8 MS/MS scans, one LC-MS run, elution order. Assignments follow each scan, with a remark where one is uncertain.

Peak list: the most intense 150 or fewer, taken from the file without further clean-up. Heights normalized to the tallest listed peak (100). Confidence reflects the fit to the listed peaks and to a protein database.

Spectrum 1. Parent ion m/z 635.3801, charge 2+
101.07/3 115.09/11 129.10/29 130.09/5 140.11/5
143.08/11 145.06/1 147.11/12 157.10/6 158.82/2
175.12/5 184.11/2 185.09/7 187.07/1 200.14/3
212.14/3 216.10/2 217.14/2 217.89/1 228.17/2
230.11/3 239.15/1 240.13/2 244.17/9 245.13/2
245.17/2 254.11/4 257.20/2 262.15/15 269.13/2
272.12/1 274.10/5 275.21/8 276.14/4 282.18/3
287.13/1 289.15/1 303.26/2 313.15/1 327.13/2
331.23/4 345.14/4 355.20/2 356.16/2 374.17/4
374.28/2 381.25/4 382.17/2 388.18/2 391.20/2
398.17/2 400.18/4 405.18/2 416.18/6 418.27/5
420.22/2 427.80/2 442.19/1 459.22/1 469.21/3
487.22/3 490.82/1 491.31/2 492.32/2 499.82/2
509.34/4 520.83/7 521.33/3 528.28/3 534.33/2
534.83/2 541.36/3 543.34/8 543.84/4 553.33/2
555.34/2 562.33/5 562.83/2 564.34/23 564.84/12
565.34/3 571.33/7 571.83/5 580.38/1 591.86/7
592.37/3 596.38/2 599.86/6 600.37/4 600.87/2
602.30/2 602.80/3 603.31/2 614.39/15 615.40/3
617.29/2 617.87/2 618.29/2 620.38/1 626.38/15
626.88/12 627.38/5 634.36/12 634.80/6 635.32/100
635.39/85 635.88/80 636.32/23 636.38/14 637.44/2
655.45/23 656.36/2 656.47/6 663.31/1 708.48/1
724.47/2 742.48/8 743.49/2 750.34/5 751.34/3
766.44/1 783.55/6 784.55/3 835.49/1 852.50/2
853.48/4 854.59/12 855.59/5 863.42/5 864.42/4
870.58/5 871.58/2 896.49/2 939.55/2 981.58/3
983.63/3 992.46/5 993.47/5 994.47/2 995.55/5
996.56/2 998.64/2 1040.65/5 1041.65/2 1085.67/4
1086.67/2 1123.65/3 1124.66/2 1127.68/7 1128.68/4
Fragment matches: 147.11: y1 +K | 275.21: y2 +K | 374.28: y3 +V | 655.45: y5 +PK(prop) | 783.55: y6 +K | 854.59: y7 +A | 427.80: y7^2 | 983.63: y8 +E | 492.32: y8^2 | 1040.65: y9 +G | 520.83: y9^2 | 1127.68: y10 +S | 564.34: y10^2 | 599.86: y11^2 +A | 143.08: b2 +AA | 230.11: b3 +S | 287.13: b4 +G | 416.18: b5 +E | 487.22: b6 +A | 896.49: b9 +KPK(prop) | 995.55: b10 +V | 1123.65: b11 +K | 562.33: b11^2 | 129.10: y1-18 | 130.09: y1-17 | 257.20: y2-18 | 555.34: y10-18^2 | 269.13: b4-18 | 398.17: b5-18 | 469.21: b6-18 | 115.09: a2 | 388.18: a5 | 459.22: a6 | 626.38: prec-18^2 | 635.39: prec^2 | 145.06: SG internal | 187.07: GE internal | 200.14: AK internal | 216.10: ASG internal | 228.17: VK internal | 274.10: SGE internal | 282.18: PK(prop) internal | 345.14: ASGE internal | 381.25: PK(prop)V internal | 509.34: KPK(prop)V internal | 521.33: y9^2 13C | 562.83: b11^2 13C | 564.84: y10^2 13C | 565.34: y10^2 13C2 | 600.37: y11^2 13C | 600.87: y11^2 13C2 | 626.88: prec-18^2 13C | 627.38: prec-18^2 13C2 | 635.88: prec^2 13C | 636.38: prec^2 13C2 | 784.55: y6 13C | 855.59: y7 13C | 996.56: b10 13C | 1041.65: y9 13C | 1124.66: b11 13C | 1128.68: y10 13C
Candidate peptides: {"AASGEAKPK(prop)VKK": "90%"}
Precursor mass error: +0.3 ppm | Intensity explained: 54% | Bonds covered: 10 of 11 | Organism: Homo sapiens | Residues the ladder does not order: P8-K9

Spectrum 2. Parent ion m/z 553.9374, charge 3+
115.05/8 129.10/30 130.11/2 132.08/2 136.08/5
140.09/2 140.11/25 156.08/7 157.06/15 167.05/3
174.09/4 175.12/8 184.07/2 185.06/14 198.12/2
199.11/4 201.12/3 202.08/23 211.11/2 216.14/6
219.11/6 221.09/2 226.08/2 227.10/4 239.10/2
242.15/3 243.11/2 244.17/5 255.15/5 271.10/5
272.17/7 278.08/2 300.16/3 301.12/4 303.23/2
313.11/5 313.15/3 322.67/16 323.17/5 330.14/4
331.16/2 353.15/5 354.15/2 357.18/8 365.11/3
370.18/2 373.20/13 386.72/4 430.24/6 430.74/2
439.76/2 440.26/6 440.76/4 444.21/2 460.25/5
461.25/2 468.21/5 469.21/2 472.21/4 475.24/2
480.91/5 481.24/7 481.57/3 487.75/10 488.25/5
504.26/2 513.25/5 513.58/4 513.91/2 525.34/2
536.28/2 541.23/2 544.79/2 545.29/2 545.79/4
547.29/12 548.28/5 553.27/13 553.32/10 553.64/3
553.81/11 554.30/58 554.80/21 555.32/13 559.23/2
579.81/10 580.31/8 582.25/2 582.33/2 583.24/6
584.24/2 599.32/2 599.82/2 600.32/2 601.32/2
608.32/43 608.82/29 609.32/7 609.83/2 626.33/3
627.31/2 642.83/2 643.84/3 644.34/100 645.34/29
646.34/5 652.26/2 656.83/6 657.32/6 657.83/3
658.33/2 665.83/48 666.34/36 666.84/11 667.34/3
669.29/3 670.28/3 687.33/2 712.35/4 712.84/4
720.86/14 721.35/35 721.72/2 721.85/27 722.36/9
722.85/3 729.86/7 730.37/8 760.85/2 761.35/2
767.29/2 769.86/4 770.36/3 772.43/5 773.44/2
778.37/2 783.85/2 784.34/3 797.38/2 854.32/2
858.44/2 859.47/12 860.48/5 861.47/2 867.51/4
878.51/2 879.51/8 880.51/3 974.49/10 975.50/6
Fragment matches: 175.12: y1 +R | 272.17: y2 +P | 460.25: y4 +ST | 547.29: y5 +S | 644.34: y6 +P | 322.67: y6^2 | 772.43: y7 +K | 386.72: y7^2 | 859.47: y8 +S | 430.24: y8^2 | 974.49: y9 +D | 487.75: y9^2 | 665.83: y12^2 +NGK(cam) | 729.86: y13^2 +Q | 202.08: b2 +SN | 330.14: b3 +Q | 255.15: y2-17 | 626.33: y6-18 | 627.31: y6-17 | 656.83: y12-18^2 | 720.86: y13-18^2 | 721.35: y13-17^2 | 778.37: y14-17^2 | 184.07: b2-18 | 185.06: b2-17 | 313.11: b3-17 | 174.09: a2 | 198.12: SK-18 internal | 199.11: TP internal | 216.14: SK internal | 243.11: NQ internal | 313.15: DSK-18 internal | 331.16: DSK internal | 323.17: y6^2 13C | 430.74: y8^2 13C | 488.25: y9^2 13C | 645.34: y6 13C | 646.34: y6 13C2 | 666.34: y12^2 13C | 666.84: y12^2 13C2 | 667.34: y12^2 13C3 | 721.85: y13-17^2 13C | 722.36: y13-17^2 13C2 | 722.85: y13-17^2 13C3 | 730.37: y13^2 13C | 773.44: y7 13C | 860.48: y8 13C | 975.50: y9 13C
Candidate peptides: {"SNQNGK(cam)DSKPSSTPR": "70%"}

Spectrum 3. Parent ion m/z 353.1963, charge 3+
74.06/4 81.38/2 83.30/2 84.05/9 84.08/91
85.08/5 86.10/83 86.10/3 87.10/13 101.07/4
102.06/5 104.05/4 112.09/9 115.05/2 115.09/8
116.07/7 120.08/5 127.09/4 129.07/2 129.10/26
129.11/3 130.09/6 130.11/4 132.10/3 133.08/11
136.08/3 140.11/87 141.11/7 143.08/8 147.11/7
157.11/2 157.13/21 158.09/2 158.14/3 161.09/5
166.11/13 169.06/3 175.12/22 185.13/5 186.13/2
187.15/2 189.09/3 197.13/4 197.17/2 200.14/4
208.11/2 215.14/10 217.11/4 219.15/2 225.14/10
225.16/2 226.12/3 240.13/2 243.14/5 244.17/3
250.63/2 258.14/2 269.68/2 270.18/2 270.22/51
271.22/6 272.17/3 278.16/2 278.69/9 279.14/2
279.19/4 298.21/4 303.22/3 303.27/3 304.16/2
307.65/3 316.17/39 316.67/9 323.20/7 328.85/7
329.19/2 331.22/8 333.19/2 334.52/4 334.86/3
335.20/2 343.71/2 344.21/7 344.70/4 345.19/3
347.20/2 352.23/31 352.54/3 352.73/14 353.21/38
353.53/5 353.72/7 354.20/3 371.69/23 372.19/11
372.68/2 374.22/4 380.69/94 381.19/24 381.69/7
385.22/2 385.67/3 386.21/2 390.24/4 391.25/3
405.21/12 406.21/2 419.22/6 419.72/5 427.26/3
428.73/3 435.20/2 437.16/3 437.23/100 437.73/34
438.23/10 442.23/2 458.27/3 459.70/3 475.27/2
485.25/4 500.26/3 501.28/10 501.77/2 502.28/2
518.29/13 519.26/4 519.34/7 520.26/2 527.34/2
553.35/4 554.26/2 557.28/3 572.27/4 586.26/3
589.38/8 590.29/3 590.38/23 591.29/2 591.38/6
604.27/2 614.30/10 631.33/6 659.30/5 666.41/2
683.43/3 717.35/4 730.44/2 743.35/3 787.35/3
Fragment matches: 175.12: y1 +R | 331.22: y2 +R | 166.11: y2^2 | 631.33: y6 | 316.17: y6^2 | 380.69: y7^2 +E | 437.23: y8^2 +L | 298.21: b2 +K(prop)L | 427.26: b3 +E | 157.11: y1-18 | 158.09: y1-17 | 250.63: y4-17^2 | 557.28: y5-17 | 279.14: y5-17^2 | 614.30: y6-17 | 307.65: y6-17^2 | 743.35: y7-17 | 371.69: y7-18^2 | 157.13: a1 | 270.22: a2 | 347.20: prec-18^3 | 115.05: GG internal | 215.14: LE-28 internal | 243.14: LE internal | 84.05: immonium E-18 | 86.10: immonium L/I | 102.06: immonium E | 112.09: immonium R-17 | 129.11: immonium R | 87.10: immonium L/I 13C | 158.14: a1 13C | 271.22: a2 13C | 316.67: y6^2 13C | 372.19: y7-18^2 13C | 372.68: y7-18^2 13C2 | 381.19: y7^2 13C | 381.69: y7^2 13C2 | 437.73: y8^2 13C | 438.23: y8^2 13C2
Candidate peptides: {"K(prop)LEGGGERR": "90%"}
Precursor mass error: -0.5 ppm | Intensity explained: 48% | Bonds covered: 5 of 8 | Organism: Homo sapiens | Residues the ladder does not order: G4-E7

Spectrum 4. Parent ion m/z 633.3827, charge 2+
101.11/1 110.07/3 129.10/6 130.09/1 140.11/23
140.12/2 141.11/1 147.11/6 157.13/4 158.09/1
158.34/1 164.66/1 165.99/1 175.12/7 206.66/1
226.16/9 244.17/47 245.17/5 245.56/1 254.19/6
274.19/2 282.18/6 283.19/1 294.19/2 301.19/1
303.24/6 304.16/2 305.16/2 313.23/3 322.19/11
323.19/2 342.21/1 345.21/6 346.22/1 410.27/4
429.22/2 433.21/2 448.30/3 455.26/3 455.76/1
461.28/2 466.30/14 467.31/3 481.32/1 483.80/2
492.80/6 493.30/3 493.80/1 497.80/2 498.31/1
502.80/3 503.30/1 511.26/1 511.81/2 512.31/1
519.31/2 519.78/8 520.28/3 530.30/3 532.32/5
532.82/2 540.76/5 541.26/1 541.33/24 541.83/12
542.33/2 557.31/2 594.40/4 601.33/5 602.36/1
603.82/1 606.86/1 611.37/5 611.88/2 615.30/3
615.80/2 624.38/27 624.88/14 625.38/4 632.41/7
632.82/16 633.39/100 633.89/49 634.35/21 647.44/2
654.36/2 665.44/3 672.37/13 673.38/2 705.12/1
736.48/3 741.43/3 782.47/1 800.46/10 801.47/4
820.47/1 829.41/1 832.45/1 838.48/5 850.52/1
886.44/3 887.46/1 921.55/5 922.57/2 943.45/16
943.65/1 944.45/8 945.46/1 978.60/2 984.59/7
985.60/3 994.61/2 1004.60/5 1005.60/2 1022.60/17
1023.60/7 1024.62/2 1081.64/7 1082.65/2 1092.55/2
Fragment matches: 147.11: y1 +K | 244.17: y2 +P | 345.21: y3 +T | 530.30: y6 +GGA | 601.33: y7 +A | 672.37: y8 +A | 800.46: y9 +K | 984.59: y10 +K(prop) | 492.80: y10^2 | 1081.64: y11 +P | 541.33: y11^2 | 282.18: b2 +K(prop)P | 466.30: b3 +K(prop) | 594.40: b4 +K | 665.44: b5 +A | 736.48: b6 +A | 850.52: b8 +GG | 921.55: b9 +A | 461.28: b9^2 | 1022.60: b10 +T | 511.81: b10^2 | 129.10: y1-18 | 130.09: y1-17 | 226.16: y2-18 | 455.26: y5-18 | 654.36: y8-18 | 782.47: y9-18 | 483.80: y10-18^2 | 532.32: y11-18^2 | 448.30: b3-18 | 647.44: b5-18 | 1004.60: b10-18 | 502.80: b10-18^2 | 157.13: a1 | 254.19: a2 | 994.61: a10 | 624.38: prec-18^2 | 633.39: prec^2 | 313.23: K(prop)K internal | 410.27: PK(prop)K internal | 101.11: immonium K | 245.17: y2 13C | 283.19: b2 13C | 346.22: y3 13C | 467.31: b3 13C | 493.30: y10^2 13C | 503.30: b10-18^2 13C | 512.31: b10^2 13C | 532.82: y11-18^2 13C | 541.83: y11^2 13C | 542.33: y11^2 13C2 | 624.88: prec-18^2 13C | 625.38: prec-18^2 13C2 | 633.89: prec^2 13C | 673.38: y8 13C | 801.47: y9 13C | 985.60: y10 13C | 1005.60: b10-18 13C | 1023.60: b10 13C | 1082.65: y11 13C
Candidate peptides: {"K(prop)PK(prop)KAAGGATPK": "90%"}
Precursor mass error: +0.4 ppm | Intensity explained: 70% | Bonds covered: 10 of 11 | Organism: Homo sapiens | Residues the ladder does not order: none

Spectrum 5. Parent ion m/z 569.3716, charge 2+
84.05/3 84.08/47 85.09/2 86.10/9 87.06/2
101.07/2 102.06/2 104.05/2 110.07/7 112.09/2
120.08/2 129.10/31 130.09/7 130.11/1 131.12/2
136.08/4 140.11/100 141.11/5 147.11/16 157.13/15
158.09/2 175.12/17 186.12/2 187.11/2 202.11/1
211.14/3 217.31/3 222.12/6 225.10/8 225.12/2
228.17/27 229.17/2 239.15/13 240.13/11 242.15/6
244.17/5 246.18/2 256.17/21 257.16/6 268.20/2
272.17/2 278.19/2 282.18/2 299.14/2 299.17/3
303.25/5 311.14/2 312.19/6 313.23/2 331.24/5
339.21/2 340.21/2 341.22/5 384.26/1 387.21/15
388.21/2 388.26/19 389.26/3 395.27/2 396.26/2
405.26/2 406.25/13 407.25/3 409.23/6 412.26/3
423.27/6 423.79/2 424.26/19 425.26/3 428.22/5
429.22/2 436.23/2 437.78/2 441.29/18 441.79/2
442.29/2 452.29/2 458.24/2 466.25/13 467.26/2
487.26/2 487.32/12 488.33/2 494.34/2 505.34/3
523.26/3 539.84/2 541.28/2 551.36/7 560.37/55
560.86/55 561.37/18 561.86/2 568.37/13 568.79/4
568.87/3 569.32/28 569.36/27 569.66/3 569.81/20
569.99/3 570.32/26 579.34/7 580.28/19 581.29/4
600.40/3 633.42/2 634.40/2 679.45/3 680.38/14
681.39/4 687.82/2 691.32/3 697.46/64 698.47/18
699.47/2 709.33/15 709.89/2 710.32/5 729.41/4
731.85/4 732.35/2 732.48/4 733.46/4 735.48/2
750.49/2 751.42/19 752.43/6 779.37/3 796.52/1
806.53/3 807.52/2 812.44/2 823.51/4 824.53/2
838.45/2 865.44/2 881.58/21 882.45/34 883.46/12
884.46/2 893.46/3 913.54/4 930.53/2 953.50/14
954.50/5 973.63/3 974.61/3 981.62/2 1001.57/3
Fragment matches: 147.11: y1 +K | 331.24: y2 +K(prop) | 388.26: y3 +G | 487.32: y4 +V | 244.17: y4^2 | 697.46: y6 +PL | 881.58: y7 +K(prop) | 505.34: y8^2 +K | 257.16: b2 +QK | 441.29: b3 +K(prop) | 750.49: b6 +PLV | 807.52: b7 +G | 129.10: y1-18 | 130.09: y1-17 | 313.23: y2-18 | 239.15: b2-18 | 240.13: b2-17 | 423.27: b3-18 | 424.26: b3-17 | 633.42: b5-18 | 634.40: b5-17 | 732.48: b6-18 | 733.46: b6-17 | 973.63: b8-18 | 974.61: b8-17 | 101.07: a1 | 560.37: prec-18^2 | 560.86: prec-17^2 | 341.22: VGK(prop) internal | 494.34: K(prop)PLV internal | 84.05: immonium Q-17 | 84.08: immonium K-17 | 86.10: immonium L/I | 85.09: immonium K-17 13C | 130.11: y1-18 13C | 389.26: y3 13C | 425.26: b3-17 13C | 442.29: b3 13C | 488.33: y4 13C | 561.37: prec-17^2 13C | 561.86: prec-17^2 13C2 | 698.47: y6 13C | 699.47: y6 13C2
Candidate peptides: {"QKK(prop)PLVGK(prop)K": "90%"}
Precursor mass error: +0.5 ppm | Intensity explained: 42% | Bonds covered: 7 of 8 | Organism: Homo sapiens | Residues the ladder does not order: P4-L5

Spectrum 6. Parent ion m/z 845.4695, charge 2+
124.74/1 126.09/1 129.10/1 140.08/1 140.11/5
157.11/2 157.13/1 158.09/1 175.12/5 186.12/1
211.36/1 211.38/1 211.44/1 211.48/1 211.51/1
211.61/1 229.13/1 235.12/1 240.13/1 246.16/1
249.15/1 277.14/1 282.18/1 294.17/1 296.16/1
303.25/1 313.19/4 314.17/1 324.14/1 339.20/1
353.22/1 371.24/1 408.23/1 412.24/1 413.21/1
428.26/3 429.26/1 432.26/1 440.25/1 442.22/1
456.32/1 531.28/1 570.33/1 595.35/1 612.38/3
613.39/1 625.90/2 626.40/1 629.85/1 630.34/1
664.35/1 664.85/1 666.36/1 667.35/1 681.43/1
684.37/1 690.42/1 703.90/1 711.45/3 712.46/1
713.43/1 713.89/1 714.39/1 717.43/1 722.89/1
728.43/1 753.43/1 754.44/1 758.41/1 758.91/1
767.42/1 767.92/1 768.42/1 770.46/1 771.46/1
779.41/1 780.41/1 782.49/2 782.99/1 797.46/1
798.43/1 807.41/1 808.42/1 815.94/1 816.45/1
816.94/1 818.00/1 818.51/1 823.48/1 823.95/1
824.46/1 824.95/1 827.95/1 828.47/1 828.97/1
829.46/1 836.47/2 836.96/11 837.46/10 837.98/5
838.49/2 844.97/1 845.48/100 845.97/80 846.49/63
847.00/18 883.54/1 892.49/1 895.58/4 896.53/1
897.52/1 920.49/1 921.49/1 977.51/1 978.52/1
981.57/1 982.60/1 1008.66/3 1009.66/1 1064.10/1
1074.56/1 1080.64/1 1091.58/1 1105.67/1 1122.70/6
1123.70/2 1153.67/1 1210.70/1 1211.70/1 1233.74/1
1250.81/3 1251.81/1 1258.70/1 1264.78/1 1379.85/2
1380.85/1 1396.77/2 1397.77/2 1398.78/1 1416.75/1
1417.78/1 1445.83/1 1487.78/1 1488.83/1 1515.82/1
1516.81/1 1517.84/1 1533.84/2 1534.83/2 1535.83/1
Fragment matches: 175.12: y1 +R | 246.16: y2 +A | 432.26: y4 +SV | 713.43: y6 +PK(prop) | 770.46: y7 +G | 883.54: y8 +L | 982.60: y9 +V | 1153.67: y11 +GN | 1210.70: y12 +G | 1396.77: y13 +W | 1533.84: y14 +H | 767.42: y14^2 | 294.17: b2 +RH | 807.41: b7 | 920.49: b8 +L | 977.51: b9 +G | 1074.56: b10 +P | 1258.70: b11 +K(prop) | 629.85: b11^2 | 722.89: b13^2 +SV | 1515.82: b14 +A | 758.41: b14^2 | 157.11: y1-18 | 158.09: y1-17 | 229.13: y2-17 | 753.43: y7-17 | 1516.81: y14-17 | 758.91: y14-17^2 | 277.14: b2-17 | 664.35: b12-18^2 | 664.85: b12-17^2 | 713.89: b13-18^2 | 892.49: a8 | 836.47: prec-18^2 | 836.96: prec-17^2 | 845.48: prec^2 | 339.20: GPK(prop) internal | 630.34: b11^2 13C | 714.39: b13-18^2 13C | 837.46: prec-17^2 13C | 845.97: prec^2 13C | 921.49: b8 13C | 978.52: b9 13C | 1211.70: y12 13C | 1397.77: y13 13C | 1398.78: y13 13C2 | 1534.83: y14 13C | 1535.83: y14 13C2
Candidate peptides: {"RHWGGNVLGPK(prop)SVAR": "90%"}
Precursor mass error: +1.3 ppm | Intensity explained: 57% | Bonds covered: 12 of 14 | Organism: Homo sapiens | Residues the ladder does not order: G5-N6, S12-V13

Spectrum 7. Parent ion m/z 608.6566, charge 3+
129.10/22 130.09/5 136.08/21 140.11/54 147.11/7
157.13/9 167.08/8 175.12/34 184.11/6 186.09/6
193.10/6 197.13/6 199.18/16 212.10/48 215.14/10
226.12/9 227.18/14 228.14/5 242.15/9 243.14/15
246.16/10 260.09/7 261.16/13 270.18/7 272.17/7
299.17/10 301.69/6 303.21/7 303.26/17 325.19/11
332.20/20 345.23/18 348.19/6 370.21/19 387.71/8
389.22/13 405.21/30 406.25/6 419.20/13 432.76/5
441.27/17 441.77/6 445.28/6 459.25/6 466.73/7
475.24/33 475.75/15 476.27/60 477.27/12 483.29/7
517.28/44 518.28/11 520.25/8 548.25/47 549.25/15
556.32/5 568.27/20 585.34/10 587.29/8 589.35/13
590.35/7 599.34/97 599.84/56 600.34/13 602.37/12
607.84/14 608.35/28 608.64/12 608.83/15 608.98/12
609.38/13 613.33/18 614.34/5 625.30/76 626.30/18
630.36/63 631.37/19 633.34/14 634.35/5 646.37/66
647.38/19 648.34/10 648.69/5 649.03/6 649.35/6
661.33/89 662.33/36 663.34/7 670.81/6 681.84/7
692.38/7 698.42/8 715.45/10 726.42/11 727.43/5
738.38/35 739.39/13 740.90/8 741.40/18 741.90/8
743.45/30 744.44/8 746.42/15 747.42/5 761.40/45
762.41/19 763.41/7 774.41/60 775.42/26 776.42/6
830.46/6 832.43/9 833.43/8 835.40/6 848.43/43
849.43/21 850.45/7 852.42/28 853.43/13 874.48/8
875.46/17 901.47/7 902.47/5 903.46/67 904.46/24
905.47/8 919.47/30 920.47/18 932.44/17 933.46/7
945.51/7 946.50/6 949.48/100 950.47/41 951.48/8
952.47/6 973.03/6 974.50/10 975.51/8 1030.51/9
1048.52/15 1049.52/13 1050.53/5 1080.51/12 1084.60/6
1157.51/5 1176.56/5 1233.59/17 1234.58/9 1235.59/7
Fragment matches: 147.11: y1 +K | 261.16: y2 +N | 348.19: y3 +S | 405.21: y4 +G | 568.27: y5 +Y | 625.30: y6 +G | 738.38: y7 +I | 852.42: y8 +N | 949.48: y9 +P | 475.24: y9^2 | 1080.51: y10 +M | 332.20: b2 +FK(prop) | 389.22: b3 +G | 517.28: b4 +Q | 630.36: b5 +I | 743.45: b6 +L | 874.48: b7 +M | 129.10: y1-18 | 130.09: y1-17 | 835.40: y8-17 | 932.44: y9-17 | 466.73: y9-17^2 | 613.33: b5-17 | 726.42: b6-17 | 602.37: a5 | 715.45: a6 | 299.17: GQI internal | 325.19: PNI internal | 370.21: K(prop)GQ internal | 483.29: K(prop)GQI internal | 136.08: immonium Y | 475.75: y9^2 13C | 518.28: b4 13C | 614.34: b5-17 13C | 626.30: y6 13C | 631.37: b5 13C | 727.43: b6-17 13C | 739.39: y7 13C | 853.43: y8 13C | 950.47: y9 13C | 951.48: y9 13C2
Candidate peptides: {"FK(prop)GQILMPNIGYGSNK with an M+1 precursor": "90%"}
Intensity explained: 33% | Bonds covered: 14 of 15 | Organism: Homo sapiens | Residues the ladder does not order: F1-K2

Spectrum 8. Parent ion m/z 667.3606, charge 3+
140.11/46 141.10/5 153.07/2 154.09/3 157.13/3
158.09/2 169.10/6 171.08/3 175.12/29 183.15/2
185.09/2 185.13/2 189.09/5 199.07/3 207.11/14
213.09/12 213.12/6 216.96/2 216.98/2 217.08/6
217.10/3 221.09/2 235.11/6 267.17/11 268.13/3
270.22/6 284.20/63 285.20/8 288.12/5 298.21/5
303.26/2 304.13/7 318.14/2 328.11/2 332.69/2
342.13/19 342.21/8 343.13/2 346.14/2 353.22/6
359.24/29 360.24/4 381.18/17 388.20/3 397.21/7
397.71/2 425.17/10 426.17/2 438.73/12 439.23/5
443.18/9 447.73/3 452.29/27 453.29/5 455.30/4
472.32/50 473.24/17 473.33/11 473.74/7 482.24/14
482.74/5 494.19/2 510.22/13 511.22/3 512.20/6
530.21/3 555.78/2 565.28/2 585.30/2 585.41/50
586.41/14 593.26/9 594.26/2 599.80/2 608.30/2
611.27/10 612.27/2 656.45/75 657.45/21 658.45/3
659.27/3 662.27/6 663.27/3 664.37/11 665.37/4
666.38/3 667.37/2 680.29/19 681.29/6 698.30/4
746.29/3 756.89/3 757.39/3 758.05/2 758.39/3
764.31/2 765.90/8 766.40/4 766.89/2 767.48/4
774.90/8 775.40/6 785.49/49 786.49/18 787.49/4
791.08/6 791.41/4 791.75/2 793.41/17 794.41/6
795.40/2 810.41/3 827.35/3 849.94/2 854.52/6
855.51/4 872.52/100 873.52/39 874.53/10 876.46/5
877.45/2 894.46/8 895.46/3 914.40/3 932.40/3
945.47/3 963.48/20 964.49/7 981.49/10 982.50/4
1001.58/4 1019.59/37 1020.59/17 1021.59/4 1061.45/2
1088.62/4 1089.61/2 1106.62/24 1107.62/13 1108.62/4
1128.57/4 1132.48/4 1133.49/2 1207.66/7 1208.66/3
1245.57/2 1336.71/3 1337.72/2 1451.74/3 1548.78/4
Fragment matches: 175.12: y1 +R | 359.24: y2 +K(prop) | 472.32: y3 +L | 585.41: y4 +L | 656.45: y5 +A | 785.49: y6 +E | 872.52: y7 +S | 1019.59: y8 +F | 1106.62: y9 +S | 1336.71: y11 +ET | 1451.74: y12 +D | 774.90: y13^2 +P | 810.41: y14^2 +A | 284.20: b2 +VK(prop) | 452.29: b4 +PA | 664.37: b6 +PD | 332.69: b6^2 | 793.41: b7 +E | 397.21: b7^2 | 894.46: b8 +T | 447.73: b8^2 | 981.49: b9 +S | 1128.57: b10 +F | 608.30: b11^2 +S | 158.09: y1-17 | 342.21: y2-17 | 455.30: y3-17 | 767.48: y6-18 | 854.52: y7-18 | 1001.58: y8-18 | 1088.62: y9-18 | 765.90: y13-18^2 | 849.94: y15-18^2 | 267.17: b2-17 | 388.20: b7-18^2 | 438.73: b8-18^2 | 963.48: b9-18 | 482.24: b9-18^2 | 555.78: b10-18^2 | 157.13: AL-28 internal | 169.10: PA internal | 171.08: TS-18 internal | 185.09: PD-28 internal | 185.13: AL internal | 189.09: TS internal | 207.11: SF-28 internal | 213.09: PD internal | 235.11: SF internal | 270.22: LK(prop)-28 internal | 288.12: SEA internal | 298.21: LK(prop) internal | 342.13: PDE internal | 353.22: K(prop)PA internal | 381.18: PAPD internal | 443.18: PDET internal | 510.22: PAPDE internal | 530.21: PDETS internal | 611.27: PAPDET internal | 285.20: b2 13C | 343.13: PDE internal 13C | 360.24: y2 13C | 397.71: b7^2 13C | 439.23: b8-18^2 13C | 453.29: b4 13C | 473.33: y3 13C | 482.74: b9-18^2 13C | 511.22: PAPDE internal 13C | 586.41: y4 13C | 612.27: PAPDET internal 13C | 657.45: y5 13C | 665.37: b6 13C | 766.40: y13-18^2 13C | 775.40: y13^2 13C | 786.49: y6 13C | 787.49: y6 13C2 | 794.41: b7 13C | 873.52: y7 13C | 874.53: y7 13C2 | 895.46: b8 13C | 982.50: b9 13C | 1020.59: y8 13C | 1021.59: y8 13C2 | 1107.62: y9 13C | 1108.62: y9 13C2 | 1337.72: y11 13C
Candidate peptides: {"VK(prop)PAPDETSFSEALLK(prop)R": "80%"}

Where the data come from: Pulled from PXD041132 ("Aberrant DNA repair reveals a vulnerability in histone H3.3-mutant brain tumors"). Taxonomy: Homo sapiens. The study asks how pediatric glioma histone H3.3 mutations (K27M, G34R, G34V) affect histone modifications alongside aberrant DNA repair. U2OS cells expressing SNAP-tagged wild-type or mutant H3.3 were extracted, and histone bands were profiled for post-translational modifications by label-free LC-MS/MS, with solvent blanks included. Recorded for this sample: strain: U2OS; material: cells (histone gel bands from total extract). Proteolytic enzyme: trypsin. Fragmentation was carried out by HCD, with Q Exactive HF as the instrument.